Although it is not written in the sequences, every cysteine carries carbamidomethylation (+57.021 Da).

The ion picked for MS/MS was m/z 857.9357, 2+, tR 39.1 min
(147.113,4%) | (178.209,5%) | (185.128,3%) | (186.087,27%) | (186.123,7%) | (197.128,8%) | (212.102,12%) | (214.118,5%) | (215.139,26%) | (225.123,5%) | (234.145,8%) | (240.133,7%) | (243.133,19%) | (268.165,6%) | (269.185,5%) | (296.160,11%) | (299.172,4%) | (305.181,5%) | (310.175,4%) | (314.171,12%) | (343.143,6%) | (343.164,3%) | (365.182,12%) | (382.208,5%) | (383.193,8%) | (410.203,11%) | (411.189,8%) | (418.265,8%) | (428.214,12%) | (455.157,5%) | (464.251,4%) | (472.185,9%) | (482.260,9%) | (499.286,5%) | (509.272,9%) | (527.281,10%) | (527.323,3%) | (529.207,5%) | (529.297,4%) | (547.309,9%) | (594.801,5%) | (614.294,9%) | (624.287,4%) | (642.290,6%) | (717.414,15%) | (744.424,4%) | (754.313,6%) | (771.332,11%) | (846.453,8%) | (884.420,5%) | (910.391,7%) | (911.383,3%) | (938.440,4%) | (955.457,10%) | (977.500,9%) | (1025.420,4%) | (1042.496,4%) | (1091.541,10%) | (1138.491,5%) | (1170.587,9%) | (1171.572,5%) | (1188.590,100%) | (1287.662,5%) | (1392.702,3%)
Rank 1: ELANVPNMEGLELASK
Chance of being right: 0.99
Modifications: none
Molecular formula: C73H123N19O26S
Precursor error: -2.3 ppm
Intensity explained: 74%
Peak annotations:
(147.113,4%) [y1+] | (178.209,5%) [?] | (185.128,3%) [LA internal] | (186.087,27%) [AN internal] | (186.123,7%) [NV-CO internal] | (197.128,8%) [VP internal] | (212.102,12%) [PN internal] | (214.118,5%) [NV internal] | (215.139,26%) [a2+] | (225.123,5%) [b2-H2O+] | (234.145,8%) [y2+] | (240.133,7%) [?] | (243.133,19%) [b2+] | (268.165,6%) [?] | (269.185,5%) [?] | (296.160,11%) [b3-H2O+] | (299.172,4%) [LAN internal] | (305.181,5%) [y3+] | (310.175,4%) [?] | (314.171,12%) [b3+] | (343.143,6%) [PNM internal] | (343.164,3%) [?] | (365.182,12%) [?] | (382.208,5%) [ANVP internal] | (383.193,8%) [?] | (410.203,11%) [b4-H2O+] | (411.189,8%) [b4-NH3+] | (418.265,8%) [y4+] | (428.214,12%) [b4+] | (455.157,5%) [?] | (464.251,4%) [?] | (472.185,9%) [PNME internal] | (482.260,9%) [?] | (499.286,5%) [a5+] | (509.272,9%) [b5-H2O+] | (527.281,10%) [b5+] | (527.323,3%) [?] | (529.207,5%) [PNMEG internal] | (529.297,4%) [y5-H2O+] | (547.309,9%) [y5+] | (594.801,5%) [y11++] | (614.294,9%) [?] | (624.287,4%) [?] | (642.290,6%) [PNMEGL internal] | (717.414,15%) [y7+] | (744.424,4%) [?] | (754.313,6%) [?] | (771.332,11%) [?] | (846.453,8%) [y8+] | (884.420,5%) [?] | (910.391,7%) [?] | (911.383,3%) [?] | (938.440,4%) [?] | (955.457,10%) [?] | (977.500,9%) [y9+] | (1025.420,4%) [?] | (1042.496,4%) [?] | (1091.541,10%) [y10+] | (1138.491,5%) [?] | (1170.587,9%) [y11-H2O+] | (1171.572,5%) [y11-NH3+] | (1188.590,100%) [y11+] | (1287.662,5%) [y12+] | (1392.702,3%) [?]

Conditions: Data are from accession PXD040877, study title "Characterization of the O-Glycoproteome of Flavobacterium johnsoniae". Organism: Flavobacterium johnsoniae UW101. Conditions of this sample: strain: UW101; extract: SDS-PAGE gel bands, trypsin digest. Enzyme: trypsin. The mass spectrometer used for acquisition was Orbitrap Fusion Lumos.